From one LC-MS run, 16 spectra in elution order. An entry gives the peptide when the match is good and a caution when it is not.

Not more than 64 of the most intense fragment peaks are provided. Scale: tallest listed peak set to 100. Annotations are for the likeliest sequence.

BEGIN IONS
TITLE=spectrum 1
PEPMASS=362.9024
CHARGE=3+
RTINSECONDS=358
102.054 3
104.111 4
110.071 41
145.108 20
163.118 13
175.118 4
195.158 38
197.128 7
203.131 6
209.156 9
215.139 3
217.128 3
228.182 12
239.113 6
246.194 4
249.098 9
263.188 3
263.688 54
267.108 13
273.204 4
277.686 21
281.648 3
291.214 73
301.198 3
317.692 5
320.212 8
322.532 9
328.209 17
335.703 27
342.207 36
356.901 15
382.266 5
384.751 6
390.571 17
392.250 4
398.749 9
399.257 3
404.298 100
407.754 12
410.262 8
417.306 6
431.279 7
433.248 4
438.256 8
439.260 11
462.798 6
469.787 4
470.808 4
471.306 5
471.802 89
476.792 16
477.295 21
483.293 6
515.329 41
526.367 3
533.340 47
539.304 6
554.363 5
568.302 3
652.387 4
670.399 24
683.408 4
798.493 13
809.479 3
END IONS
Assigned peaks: nothing assigned
Potential peptides: no confident match

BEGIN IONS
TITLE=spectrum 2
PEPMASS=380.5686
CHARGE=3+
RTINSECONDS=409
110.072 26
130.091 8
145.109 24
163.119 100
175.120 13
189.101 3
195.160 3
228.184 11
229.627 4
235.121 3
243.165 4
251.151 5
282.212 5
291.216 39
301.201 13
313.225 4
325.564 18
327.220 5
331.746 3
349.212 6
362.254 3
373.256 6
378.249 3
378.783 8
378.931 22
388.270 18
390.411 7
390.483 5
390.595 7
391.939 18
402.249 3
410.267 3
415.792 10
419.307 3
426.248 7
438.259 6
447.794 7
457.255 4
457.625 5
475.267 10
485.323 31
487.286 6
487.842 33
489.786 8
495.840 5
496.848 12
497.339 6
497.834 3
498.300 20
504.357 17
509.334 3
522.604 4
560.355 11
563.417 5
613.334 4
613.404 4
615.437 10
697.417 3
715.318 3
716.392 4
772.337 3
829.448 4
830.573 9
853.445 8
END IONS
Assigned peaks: nothing assigned
Potential peptides: unidentified

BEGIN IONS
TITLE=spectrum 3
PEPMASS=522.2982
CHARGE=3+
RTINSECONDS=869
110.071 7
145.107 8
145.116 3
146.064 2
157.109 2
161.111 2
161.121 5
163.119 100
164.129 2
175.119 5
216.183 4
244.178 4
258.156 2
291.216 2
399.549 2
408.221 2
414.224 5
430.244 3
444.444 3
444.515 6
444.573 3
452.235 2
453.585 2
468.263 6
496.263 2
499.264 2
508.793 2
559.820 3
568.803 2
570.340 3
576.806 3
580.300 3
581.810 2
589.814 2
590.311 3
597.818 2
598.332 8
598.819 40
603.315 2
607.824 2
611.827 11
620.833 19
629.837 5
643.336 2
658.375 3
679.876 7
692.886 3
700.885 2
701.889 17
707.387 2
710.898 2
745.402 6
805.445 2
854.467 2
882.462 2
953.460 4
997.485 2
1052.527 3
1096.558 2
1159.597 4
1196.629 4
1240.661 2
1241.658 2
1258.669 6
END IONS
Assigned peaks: nothing assigned
Potential peptides: no peptide assigned

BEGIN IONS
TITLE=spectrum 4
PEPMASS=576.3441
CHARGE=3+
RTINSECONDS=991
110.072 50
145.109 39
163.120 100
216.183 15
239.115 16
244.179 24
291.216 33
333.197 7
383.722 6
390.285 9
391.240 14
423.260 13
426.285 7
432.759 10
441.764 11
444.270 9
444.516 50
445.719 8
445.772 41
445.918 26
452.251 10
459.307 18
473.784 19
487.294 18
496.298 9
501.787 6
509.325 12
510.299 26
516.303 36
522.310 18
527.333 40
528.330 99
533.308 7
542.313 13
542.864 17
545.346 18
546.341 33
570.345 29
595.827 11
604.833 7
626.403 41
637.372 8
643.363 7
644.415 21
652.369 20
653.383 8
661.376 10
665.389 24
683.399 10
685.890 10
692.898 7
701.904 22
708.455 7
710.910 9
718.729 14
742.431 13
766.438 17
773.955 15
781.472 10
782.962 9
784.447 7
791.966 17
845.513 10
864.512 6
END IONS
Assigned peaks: nothing assigned
Potential peptides: unidentified

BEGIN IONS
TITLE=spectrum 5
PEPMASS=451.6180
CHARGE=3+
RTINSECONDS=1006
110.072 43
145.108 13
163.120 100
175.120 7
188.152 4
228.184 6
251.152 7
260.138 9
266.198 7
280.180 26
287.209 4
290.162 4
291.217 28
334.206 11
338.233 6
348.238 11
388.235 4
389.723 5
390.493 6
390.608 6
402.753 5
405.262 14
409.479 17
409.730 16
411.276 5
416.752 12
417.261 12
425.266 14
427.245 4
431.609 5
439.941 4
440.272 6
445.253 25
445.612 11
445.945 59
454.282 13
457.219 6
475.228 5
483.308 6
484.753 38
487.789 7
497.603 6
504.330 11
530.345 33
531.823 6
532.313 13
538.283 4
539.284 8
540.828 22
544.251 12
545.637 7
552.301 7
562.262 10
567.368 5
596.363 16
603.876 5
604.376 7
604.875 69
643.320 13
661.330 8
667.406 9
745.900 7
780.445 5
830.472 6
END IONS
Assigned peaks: 287.21 = b2++, 291.22 = y1, 388.24 = y2-NH3, 405.26 = y2, 416.75 = b4-NH3++, 425.27 = b4++, 445.95 = p-NH3+++, 504.33 = y3, 531.82 = b6++, 780.45 = y5
Potential peptides:
1. [+144.1021]-K[+144.1021]RFEVNK[+144.1021]	about even, 55%
2. none of these	about even, 45%

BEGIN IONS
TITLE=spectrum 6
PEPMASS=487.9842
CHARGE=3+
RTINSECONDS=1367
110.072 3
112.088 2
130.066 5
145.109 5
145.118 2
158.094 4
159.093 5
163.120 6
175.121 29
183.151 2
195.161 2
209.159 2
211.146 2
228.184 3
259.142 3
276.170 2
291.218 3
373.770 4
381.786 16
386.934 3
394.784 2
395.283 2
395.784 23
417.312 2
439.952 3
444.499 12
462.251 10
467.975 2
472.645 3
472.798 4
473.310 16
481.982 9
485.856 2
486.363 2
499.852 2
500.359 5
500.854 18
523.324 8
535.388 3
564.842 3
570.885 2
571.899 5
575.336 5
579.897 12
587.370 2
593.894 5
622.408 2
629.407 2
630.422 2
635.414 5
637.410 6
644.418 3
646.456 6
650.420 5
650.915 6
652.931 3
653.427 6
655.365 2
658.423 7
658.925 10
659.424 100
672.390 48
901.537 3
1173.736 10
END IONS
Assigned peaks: nothing assigned
Potential peptides: not identified

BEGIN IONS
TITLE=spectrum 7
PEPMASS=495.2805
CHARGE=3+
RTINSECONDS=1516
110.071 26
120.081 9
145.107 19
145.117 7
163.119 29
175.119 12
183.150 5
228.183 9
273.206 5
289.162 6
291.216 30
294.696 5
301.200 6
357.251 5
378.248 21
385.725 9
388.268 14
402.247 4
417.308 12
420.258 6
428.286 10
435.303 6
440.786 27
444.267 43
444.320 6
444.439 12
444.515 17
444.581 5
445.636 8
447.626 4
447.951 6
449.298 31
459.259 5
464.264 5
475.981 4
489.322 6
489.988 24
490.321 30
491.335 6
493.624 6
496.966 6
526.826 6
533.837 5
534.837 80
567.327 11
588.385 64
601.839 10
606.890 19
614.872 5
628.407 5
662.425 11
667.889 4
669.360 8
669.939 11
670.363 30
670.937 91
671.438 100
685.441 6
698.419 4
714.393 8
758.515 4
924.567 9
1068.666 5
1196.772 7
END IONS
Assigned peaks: 110.07 = immonium H, 120.08 = immonium F, 273.21 = y1-H2O, 291.22 = y1, 385.73 = b4++, 402.25 = y2-H2O, 420.26 = y2, 459.26 = b5++, 567.33 = y3, 601.84 = y7++, 714.39 = y4
Potential peptides:
1. [+144.1021]-HK[+144.1021]SEFFEK[+144.1021]	highly likely, 85%
2. none of these	less likely, 15%
Share of listed intensity explained: 12%; Cleavages seen: 5 of 7; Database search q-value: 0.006
Likely co-fragmented peptide: [+144.1021]-K[+144.1021]PNLRPISK[+144.1021]/3 at m/z 495.66, with 378.25 = y2, 491.34 = y3, 588.39 = y4, 628.41 = b3, 1068.67 = y8

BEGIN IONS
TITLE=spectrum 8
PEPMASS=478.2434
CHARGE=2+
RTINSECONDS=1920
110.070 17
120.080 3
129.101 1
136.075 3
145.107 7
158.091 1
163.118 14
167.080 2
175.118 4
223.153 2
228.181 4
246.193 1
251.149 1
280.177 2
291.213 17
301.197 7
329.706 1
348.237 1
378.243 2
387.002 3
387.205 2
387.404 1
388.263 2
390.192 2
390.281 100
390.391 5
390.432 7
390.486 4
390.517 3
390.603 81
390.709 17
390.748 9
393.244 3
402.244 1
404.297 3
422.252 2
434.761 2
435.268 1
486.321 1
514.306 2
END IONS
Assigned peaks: nothing assigned
Potential peptides: unidentified

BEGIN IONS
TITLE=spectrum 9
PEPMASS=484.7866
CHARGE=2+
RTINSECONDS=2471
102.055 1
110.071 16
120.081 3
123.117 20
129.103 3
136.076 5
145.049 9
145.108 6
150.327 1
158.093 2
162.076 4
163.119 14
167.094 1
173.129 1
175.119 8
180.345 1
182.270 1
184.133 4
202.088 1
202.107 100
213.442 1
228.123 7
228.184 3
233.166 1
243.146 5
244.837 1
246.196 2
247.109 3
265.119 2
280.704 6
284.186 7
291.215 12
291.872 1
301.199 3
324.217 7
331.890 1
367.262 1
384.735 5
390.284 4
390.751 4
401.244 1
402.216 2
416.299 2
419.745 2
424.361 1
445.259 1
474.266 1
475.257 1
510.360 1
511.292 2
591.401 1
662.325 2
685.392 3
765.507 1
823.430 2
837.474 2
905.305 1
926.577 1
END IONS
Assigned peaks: nothing assigned
Potential peptides: not identified

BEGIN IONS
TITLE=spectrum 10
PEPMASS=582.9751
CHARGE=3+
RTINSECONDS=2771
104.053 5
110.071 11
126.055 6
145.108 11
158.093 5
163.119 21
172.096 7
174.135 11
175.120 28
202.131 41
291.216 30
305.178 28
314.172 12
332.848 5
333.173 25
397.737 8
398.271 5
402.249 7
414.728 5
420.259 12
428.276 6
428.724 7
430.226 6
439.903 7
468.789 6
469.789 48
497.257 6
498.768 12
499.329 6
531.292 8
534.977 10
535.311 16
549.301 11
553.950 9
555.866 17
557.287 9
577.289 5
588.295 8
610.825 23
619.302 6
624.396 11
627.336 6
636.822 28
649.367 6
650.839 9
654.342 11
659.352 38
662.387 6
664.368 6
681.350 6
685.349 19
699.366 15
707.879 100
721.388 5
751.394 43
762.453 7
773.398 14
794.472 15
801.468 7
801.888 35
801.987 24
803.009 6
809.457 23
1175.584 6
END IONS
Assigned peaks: nothing assigned
Potential peptides: no confident match

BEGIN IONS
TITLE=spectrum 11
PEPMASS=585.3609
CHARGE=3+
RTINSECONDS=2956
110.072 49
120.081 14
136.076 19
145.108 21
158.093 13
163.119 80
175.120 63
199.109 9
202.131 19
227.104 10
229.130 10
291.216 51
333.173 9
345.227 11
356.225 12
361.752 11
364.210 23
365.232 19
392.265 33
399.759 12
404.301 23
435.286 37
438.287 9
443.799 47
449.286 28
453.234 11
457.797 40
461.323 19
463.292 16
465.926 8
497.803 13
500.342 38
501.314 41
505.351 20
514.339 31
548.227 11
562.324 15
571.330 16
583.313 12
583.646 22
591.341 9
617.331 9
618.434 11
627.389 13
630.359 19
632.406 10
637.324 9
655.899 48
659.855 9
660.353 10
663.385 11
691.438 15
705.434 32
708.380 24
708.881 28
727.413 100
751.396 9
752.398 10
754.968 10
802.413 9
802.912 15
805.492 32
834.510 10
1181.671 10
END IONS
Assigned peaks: nothing assigned
Potential peptides: not identified

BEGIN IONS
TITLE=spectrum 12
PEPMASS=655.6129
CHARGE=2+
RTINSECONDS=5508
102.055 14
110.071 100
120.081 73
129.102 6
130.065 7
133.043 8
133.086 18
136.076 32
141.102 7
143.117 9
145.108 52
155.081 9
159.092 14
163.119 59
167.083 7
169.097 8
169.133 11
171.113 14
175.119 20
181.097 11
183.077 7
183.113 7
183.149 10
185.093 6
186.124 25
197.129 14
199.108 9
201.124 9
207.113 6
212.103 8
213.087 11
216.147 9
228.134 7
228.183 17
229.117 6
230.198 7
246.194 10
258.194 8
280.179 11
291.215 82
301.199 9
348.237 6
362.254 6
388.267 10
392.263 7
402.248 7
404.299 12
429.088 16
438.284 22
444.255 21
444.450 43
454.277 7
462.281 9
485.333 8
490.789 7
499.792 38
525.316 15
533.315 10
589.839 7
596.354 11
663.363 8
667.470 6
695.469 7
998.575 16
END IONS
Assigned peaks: nothing assigned
Potential peptides: not identified

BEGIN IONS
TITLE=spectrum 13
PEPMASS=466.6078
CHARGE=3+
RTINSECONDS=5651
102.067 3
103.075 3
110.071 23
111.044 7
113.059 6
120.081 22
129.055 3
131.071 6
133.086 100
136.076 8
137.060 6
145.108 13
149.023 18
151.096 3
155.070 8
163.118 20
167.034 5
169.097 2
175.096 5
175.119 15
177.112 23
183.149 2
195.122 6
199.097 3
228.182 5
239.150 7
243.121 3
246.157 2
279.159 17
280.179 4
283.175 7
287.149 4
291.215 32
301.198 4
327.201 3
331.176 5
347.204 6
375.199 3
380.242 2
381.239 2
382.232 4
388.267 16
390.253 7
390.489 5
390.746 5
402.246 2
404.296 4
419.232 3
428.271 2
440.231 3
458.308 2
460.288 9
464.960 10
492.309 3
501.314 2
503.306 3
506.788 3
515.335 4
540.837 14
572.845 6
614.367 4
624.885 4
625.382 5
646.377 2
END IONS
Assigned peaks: nothing assigned
Potential peptides: no reliable match

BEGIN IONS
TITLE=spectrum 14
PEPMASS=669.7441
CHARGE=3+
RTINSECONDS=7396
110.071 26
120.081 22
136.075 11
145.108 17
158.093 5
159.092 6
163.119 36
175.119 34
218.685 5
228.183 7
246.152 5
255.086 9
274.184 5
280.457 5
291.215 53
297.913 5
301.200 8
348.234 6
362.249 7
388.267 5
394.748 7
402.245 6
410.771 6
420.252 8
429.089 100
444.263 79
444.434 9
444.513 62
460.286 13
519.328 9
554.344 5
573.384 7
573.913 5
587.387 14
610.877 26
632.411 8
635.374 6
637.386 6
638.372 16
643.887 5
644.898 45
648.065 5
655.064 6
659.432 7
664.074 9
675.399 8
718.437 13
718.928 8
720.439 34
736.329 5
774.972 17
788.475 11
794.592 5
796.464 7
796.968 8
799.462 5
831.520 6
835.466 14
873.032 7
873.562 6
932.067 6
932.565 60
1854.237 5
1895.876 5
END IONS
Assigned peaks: nothing assigned
Potential peptides: no peptide assigned

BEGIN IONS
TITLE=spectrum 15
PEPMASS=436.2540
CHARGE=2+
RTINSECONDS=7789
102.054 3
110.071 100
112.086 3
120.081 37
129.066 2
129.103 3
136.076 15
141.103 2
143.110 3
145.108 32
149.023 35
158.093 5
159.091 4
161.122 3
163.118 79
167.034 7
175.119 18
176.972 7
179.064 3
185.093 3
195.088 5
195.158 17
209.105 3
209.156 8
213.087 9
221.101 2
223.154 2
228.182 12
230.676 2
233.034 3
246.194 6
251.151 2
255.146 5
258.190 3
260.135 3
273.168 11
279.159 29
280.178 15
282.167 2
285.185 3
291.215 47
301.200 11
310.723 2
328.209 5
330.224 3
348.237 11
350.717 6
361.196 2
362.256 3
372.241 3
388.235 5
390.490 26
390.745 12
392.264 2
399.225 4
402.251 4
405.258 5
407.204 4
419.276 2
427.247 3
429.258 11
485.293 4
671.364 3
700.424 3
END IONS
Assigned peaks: nothing assigned
Potential peptides: not identified

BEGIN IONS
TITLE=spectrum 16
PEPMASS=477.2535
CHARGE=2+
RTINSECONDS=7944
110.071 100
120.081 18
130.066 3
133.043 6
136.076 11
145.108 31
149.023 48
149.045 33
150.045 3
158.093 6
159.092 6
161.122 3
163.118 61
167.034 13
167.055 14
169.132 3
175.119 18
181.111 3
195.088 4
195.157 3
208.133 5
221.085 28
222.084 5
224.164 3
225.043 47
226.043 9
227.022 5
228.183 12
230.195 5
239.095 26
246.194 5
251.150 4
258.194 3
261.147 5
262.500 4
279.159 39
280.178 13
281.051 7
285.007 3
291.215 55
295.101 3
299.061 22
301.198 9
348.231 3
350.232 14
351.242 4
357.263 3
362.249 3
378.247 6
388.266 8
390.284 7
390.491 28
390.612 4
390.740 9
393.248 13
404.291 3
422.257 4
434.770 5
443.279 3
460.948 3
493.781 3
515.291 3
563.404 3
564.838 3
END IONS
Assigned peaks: nothing assigned
Potential peptides: not identified

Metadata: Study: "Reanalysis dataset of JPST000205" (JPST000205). Sample: Homo sapiens. Experimental condition: strain: HCT116; material: cells; health: colorectal cancer; itraq mix: metastatic clone (116, 117) vs non-metastatic parent clone (114, 115). Protease used: trypsin. Source instrument: LTQ Orbitrap Velos.